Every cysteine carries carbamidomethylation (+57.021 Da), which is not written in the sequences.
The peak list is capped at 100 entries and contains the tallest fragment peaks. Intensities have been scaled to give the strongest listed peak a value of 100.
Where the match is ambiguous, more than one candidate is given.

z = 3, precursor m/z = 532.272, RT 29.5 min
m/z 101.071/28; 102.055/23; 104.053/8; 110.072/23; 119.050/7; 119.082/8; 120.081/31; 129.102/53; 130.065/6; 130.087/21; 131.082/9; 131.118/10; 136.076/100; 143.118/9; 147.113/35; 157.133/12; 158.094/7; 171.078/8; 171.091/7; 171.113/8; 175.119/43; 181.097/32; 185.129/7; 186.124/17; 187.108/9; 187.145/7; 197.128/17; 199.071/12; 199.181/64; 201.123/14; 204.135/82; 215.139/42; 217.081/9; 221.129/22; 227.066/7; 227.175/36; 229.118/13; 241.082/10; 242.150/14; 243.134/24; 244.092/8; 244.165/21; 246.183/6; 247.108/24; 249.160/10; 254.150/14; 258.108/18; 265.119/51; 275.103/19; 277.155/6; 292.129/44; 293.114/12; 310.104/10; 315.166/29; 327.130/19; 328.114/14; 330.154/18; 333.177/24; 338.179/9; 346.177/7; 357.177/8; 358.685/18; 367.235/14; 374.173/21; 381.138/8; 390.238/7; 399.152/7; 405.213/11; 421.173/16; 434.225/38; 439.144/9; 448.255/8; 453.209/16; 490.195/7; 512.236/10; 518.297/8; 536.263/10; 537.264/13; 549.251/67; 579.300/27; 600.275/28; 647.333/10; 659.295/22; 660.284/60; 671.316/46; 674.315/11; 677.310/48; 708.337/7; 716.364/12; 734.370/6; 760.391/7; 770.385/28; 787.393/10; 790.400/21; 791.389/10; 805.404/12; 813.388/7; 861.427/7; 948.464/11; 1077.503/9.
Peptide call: LLYQESALQDTEGK
Reliability: 99%
Formula: C69H111N17O26
Calculated mass: 1593.7886 Da
Share of listed intensity explained: 47%
Neutral mass: 1593.794 Da
Order not fixed by the main ion series: none
Peak labels:
  101.071 imm. Q
  102.055 imm. E
  129.102 y1-H2O
  130.087 y1-NH3
  136.076 imm. Y
  147.113 y1
  186.124 y2-H2O
  187.108 y2-NH3
  199.181 a2
  204.135 y2
  227.175 b2
  315.166 y3-H2O
  330.154 y6-H2O^2
  333.177 y3
  357.177 internal LQD
  390.238 b3
  405.213 internal LYQ
  421.173 internal YQE
  434.225 y4
  518.297 b4
  549.251 y5
  647.333 b5
  659.295 y6-H2O
  660.284 y6-NH3
  677.310 y6
  716.364 b6-H2O
  734.370 b6
  787.393 b7-H2O
  790.400 y7
  805.404 b7
  861.427 y8
  948.464 y9
  1077.503 y10
Probable co-eluting peptide: EYVAFYDR (2+, m/z 531.75): y1 175.119, b2 293.114, y3 453.209, y4 600.275, y5 671.316, y6 770.385

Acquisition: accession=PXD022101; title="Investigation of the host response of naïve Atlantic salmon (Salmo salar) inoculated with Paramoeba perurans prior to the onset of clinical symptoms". The sample originates from Salmo salar. Sample conditions: material: blood serum. Proteins were cut into peptides with trypsin. Fragmentation: HCD; instrument: Q Exactive.